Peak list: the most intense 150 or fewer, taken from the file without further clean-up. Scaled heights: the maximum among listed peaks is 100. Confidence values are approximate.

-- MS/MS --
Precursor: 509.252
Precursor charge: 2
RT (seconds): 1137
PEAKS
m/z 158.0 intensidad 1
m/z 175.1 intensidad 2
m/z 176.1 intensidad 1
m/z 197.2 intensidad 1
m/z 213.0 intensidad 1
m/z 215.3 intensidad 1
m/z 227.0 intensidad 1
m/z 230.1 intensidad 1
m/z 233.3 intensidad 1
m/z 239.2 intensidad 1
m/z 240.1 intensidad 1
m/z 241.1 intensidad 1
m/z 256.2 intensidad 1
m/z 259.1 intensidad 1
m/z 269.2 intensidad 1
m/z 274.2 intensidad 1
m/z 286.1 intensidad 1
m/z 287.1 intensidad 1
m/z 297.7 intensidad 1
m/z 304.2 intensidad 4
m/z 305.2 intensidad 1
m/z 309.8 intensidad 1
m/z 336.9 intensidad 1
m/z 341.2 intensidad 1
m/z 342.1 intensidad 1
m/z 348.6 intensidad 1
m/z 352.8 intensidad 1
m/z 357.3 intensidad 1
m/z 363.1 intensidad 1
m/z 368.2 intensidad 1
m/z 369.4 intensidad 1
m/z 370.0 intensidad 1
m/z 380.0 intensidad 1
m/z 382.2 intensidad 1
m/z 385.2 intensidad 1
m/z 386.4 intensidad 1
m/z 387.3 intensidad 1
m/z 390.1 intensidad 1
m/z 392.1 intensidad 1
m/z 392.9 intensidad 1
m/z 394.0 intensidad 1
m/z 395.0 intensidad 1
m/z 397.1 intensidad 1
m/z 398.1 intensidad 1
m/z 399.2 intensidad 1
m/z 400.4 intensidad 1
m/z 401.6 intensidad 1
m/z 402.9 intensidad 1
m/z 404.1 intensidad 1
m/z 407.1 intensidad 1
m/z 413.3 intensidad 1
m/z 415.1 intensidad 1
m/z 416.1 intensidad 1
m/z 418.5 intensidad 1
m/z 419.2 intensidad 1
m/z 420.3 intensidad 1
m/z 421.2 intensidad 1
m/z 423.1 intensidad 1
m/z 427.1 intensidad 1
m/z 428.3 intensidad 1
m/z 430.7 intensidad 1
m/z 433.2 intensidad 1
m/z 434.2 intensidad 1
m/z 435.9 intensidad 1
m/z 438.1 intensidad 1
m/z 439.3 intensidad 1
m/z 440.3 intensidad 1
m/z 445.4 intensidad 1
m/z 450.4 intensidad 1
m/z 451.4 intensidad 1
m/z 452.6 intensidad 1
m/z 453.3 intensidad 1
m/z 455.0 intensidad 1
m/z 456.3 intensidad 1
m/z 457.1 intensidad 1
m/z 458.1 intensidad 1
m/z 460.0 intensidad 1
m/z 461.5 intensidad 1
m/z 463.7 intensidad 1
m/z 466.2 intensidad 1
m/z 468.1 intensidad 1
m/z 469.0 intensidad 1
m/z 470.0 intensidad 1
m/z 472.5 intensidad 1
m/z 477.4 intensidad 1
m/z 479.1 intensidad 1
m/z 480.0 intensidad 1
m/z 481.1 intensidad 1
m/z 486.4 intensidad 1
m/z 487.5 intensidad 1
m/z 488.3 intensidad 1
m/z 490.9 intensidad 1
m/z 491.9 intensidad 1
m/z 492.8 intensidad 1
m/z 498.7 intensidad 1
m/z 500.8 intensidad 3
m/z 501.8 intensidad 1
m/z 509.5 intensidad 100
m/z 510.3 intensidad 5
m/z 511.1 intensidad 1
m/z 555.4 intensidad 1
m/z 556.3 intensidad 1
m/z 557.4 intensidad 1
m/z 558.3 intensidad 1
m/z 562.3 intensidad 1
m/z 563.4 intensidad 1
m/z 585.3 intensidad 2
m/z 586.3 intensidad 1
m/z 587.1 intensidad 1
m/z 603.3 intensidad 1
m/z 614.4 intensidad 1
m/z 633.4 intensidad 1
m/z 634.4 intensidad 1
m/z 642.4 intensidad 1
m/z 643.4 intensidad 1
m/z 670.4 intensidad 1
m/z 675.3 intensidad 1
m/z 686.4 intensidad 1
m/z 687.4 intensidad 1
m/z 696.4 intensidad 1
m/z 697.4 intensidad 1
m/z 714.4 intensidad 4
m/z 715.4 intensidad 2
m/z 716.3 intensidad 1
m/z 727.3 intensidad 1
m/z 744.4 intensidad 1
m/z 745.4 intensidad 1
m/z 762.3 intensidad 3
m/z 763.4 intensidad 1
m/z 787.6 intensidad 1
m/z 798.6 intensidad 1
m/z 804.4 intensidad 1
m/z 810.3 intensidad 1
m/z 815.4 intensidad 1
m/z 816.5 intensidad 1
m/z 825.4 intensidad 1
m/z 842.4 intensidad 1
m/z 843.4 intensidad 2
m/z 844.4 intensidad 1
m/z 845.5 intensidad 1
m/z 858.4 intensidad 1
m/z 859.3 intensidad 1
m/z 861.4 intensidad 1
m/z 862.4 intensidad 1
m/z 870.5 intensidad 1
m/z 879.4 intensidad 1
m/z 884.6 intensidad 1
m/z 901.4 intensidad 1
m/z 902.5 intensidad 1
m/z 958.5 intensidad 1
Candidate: VREAEEER
Match probability: 99%
Explained intensity: 19% | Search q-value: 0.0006
Annotated peaks:
175.1  y1
239.2  b2-NH3
256.2  b2
286.1  y2-H2O
287.1  y2-NH3
304.2  y2
357.3  a3
368.2  b3-NH3
369.4  b3-NH3 iso1
385.2  b3
433.2  y3
434.2  y3 iso1
439.3  b4-NH3
456.3  b4
460.0  y7²⁺
562.3  y4
585.3  b5
586.3  b5 iso1
633.4  y5
634.4  y5 iso1
686.4  a6
696.4  b6-H2O
697.4  b6-NH3
714.4  b6
715.4  b6 iso1
744.4  y6-H2O
745.4  y6-H2O iso1
762.3  y6
763.4  y6 iso1
815.4  a7
825.4  b7-H2O
843.4  b7
844.4  b7 iso1
901.4  y7-NH3

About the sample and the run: Recorded for this sample: organism: enrichment culture (Acetobacterium wieringae and Comamonas sp.); material: cells; medium: H2/bicarbonate minimal medium; treatment: isoprene; time: 10 days. For digestion, trypsin was used. Peptides were fragmented with HCD and the spectra were recorded on Orbitrap Fusion Lumos. Fragment m/z values are accurate only to about 0.5.